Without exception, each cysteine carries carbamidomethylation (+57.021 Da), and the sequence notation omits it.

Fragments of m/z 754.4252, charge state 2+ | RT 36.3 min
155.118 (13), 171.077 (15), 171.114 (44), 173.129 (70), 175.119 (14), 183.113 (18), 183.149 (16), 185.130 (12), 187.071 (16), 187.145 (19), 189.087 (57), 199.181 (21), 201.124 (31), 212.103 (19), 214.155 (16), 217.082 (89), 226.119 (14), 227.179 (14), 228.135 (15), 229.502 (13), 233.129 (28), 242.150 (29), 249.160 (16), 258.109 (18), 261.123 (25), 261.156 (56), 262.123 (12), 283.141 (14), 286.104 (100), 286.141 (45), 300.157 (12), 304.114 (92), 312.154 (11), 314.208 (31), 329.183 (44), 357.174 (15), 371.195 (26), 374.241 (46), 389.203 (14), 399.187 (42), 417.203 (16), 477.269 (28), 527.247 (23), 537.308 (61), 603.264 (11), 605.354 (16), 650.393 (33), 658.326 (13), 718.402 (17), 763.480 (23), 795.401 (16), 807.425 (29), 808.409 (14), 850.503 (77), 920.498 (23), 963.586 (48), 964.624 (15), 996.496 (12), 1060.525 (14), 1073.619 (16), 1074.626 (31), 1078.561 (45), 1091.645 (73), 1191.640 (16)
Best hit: SESIQISILYINK
Confidence: 0.99
Modifications: none; Formula: C68H114N16O22; Monoisotopic mass: 1506.8294 Da; Explained intensity: 63%; Precursor neutral mass: 1506.836 Da
Assigned peaks:
261.16 → y2
374.24 → y3
537.31 → y4
650.39 → y5
763.48 → y6
850.50 → y7
963.59 → y8
1091.65 → y9
217.08 → b2
304.11 → b3
417.20 → b4
1073.62 → y9-H2O
1074.63 → y9-NH3
286.10 → b3-H2O
399.19 → b4-H2O
527.25 → b5-H2O
189.09 → a2
389.20 → a4
173.13 → int. SI-CO
183.11 → int. SI-H2O
201.12 → int. SI
214.16 → int. IQ-CO
228.14 → int. IN
242.15 → int. IQ
314.21 → int. ISI
329.18 → int. SIQ
477.27 → int. SILY

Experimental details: Experimental condition: organism: Plasmodium falciparum; strain: NF54; extract: streptavidin pull-down of biotinylated proteins; method: nanoLC-MS/MS Orbitrap Exploris 480 DDA positive mode. The peptides result from digestion with trypsin. Fragment ions were generated by HCD.